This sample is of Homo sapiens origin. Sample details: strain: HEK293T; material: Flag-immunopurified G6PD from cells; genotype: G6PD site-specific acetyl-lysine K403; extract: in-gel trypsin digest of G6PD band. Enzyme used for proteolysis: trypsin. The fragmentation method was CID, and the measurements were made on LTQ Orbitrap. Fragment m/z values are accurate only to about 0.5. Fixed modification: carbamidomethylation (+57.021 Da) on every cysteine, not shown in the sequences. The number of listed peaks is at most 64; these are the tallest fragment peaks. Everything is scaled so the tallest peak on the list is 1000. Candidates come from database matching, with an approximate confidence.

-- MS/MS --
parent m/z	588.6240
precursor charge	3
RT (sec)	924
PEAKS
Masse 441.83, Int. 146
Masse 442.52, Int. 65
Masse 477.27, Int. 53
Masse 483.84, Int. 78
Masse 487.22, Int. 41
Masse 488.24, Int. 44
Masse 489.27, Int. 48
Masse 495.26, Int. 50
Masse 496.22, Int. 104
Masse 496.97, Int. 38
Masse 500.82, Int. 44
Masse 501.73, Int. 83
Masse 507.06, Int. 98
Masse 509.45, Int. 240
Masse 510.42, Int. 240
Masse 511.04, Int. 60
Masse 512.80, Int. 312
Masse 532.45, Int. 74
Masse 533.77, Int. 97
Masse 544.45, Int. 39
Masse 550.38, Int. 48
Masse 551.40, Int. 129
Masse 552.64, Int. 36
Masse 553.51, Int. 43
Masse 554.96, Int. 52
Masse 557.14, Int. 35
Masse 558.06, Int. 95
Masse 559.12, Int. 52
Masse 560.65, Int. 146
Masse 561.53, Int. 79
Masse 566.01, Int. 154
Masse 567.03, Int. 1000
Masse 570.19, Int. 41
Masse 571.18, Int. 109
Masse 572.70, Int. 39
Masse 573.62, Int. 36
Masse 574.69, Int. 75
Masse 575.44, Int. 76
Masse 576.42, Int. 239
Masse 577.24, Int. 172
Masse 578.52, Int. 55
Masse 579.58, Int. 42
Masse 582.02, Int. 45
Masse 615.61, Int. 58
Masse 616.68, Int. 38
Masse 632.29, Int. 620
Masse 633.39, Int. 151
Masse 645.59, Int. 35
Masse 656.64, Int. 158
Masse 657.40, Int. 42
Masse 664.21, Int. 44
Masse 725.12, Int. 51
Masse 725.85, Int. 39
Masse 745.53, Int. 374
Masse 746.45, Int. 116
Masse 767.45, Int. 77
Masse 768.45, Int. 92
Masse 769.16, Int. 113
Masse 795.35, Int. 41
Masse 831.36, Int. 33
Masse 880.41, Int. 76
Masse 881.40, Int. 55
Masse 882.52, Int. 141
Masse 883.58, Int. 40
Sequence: LN[Deamidated]SHMNALHLGSQANR (prob. 0.75) / LNSHMN[Deamidated]ALHLGSQANR (prob. 0.20)
Too few site-determining ions to place the modification firmly.
Species: Homo sapiens
Observed mass: 1762.850 Da
Matched peaks (best match): 441.83 y8++ or b8++; 488.24 y4+; 510.42 b9++; 512.80 y14+++; 533.77 y10++; 558.06 b10-H2O++; 567.03 b10++; 575.44 y5+; 632.29 y6+; 633.39 y6+ isotope; 656.64 y12++; 745.53 y7+; 746.45 y7+ isotope; 768.45 y14++; 882.52 y8+ or b8+